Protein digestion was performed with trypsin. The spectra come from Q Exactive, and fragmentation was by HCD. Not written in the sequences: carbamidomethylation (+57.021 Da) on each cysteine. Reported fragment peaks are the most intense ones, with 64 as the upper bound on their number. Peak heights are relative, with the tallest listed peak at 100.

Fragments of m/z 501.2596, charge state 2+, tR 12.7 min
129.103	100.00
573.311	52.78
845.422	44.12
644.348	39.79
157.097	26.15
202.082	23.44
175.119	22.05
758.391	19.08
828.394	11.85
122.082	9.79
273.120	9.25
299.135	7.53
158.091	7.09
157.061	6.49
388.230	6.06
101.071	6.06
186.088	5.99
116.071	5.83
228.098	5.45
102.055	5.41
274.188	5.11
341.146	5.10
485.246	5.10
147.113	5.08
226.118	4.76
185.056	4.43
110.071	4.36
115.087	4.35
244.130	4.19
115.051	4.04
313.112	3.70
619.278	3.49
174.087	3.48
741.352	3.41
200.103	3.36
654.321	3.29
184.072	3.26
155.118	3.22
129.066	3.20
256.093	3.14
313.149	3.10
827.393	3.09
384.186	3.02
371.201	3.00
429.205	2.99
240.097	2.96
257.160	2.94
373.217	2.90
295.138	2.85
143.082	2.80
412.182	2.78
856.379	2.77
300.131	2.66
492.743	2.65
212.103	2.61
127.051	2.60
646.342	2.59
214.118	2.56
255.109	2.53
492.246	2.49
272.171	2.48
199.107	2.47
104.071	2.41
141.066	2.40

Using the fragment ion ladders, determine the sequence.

Precursor record: m/z 501.2596 | charge 2+ | neutral mass 1000.505 Da.

y series | from C-terminus | start H2O + H+ (19.018):
y1 175.119: +156.101 = R
y2 274.188: +99.069 = V
y3 388.230: +114.042 = N
y5 573.311: +185.081 = a gap that may be A + N, or G + Q (this step gives no order)
y6 644.348: +71.037 = A
y7 758.391: +114.043 = N
y8 845.422: +87.031 = S
Beyond the last y ion, up to the whole peptide (MH+): 156.09 = a gap that may be R, or G + V (this step gives no order)

The b ladder begins at 1.007 (a proton) and is read from the N-terminus:
b(n) 157.097: +156.090 = a gap that may be R, or G + V (this step gives no order)
b(n) 244.130: +87.033 = S
b(n) 429.205: +185.075 = a gap that may be A + N, or G + Q (this step gives no order)

Reading, N- to C-terminus: <gap 156.090>SNA<gap 185.081>NVR (unresolved stretches are given as masses).

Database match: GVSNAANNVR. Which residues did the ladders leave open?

GV weighs 156.090, for the gap of 156.090.
AN weighs 185.080, for the gap of 185.081.
Peptide mass: 1000.505 Da (calculated).

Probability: 0.99
Ion assignments: 129.10 [a2+]; 573.31 [y5+]; 845.42 [y8+]; 644.35 [y6+]; 157.10 [b2+]; 202.08 [int. SN]; 175.12 [y1+]; 758.39 [y7+]; 828.39 [y8-NH3+]; 273.12 [int. SNA]; 158.09 [y1-NH3+]; 388.23 [y3+]; 186.09 [int. NA]; 274.19 [y2+]; 341.15 [b4-NH3+]; 485.25 [y4-NH3+]; 226.12 [b3-H2O+]; 115.09 [int. AA-CO]; 244.13 [b3+]; 174.09 [int. SN-CO]; 184.07 [int. SN-H2O]; 371.20 [y3-NH3+]; 429.21 [b5+]; 257.16 [y2-NH3+]; 143.08 [int. AA]; 412.18 [b5-NH3+]; 300.13 [int. ANN]; 492.74 [parent-NH3++]; 214.12 [int. NV]; 255.11 [int. SNA-H2O]